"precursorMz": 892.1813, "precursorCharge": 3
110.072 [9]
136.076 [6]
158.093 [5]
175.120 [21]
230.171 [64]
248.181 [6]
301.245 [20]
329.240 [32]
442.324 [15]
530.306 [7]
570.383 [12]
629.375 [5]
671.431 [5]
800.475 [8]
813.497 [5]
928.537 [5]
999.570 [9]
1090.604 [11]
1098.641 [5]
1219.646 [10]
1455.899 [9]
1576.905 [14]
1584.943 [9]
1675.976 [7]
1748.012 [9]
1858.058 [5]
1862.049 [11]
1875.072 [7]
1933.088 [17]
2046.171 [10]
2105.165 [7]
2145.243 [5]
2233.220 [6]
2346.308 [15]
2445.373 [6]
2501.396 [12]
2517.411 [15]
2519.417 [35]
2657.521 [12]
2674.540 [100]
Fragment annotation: [(136.08, "imm Y"), (158.09, "y1-NH3"), (175.12, "y1"), (230.17, "tag ion"), (301.25, "a1"), (329.24, "b1"), (442.32, "b2"), (530.31, "y5"), (570.38, "b3"), (629.38, "y6"), (671.43, "b4"), (800.48, "b5"), (813.50, "y8"), (928.54, "b6"), (999.57, "b7"), (1090.60, "y10"), (1098.64, "b8"), (1219.65, "y11"), (1455.90, "b9"), (1576.91, "y12"), (1584.94, "b10"), (1675.98, "y13"), (1748.01, "b11"), (1858.06, "y15-NH3"), (1862.05, "b12"), (1875.07, "y15"), (1933.09, "b13"), (2046.17, "b14"), (2105.17, "y17"), (2145.24, "b15"), (2233.22, "y18"), (2346.31, "y19"), (2674.54, "precursor")]
Best hit: [+229.1629]-VLQTEQAVK[+229.1629]EYNALVAQGVR (near certain)
Molecular formula: C113[13C]8H202N30[15N]2O35 | Mass error: +0.0 ppm | Matched intensity: 84% | Cleavages seen: 16 of 19 | Organism: Homo sapiens | Measured neutral mass: 2673.522 Da | Order taken from the database: A16-V19

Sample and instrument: Sample: Homo sapiens. Sample conditions: strain: iPSC line with NKX2-1 GFP and SFTPC tdTomato reporters; material: iPSC-derived alveolar epithelial type 2 cells; genotype: doxycycline-inducible KRAS G12D in AAVS1; extract: whole proteome; tmt mix: doxycycline vs vehicle. Digestion: trypsin. MS/MS acquired on Q Exactive HF-X. Fragment m/z values are singly charged equivalents where a charge could be assigned, and as recorded otherwise.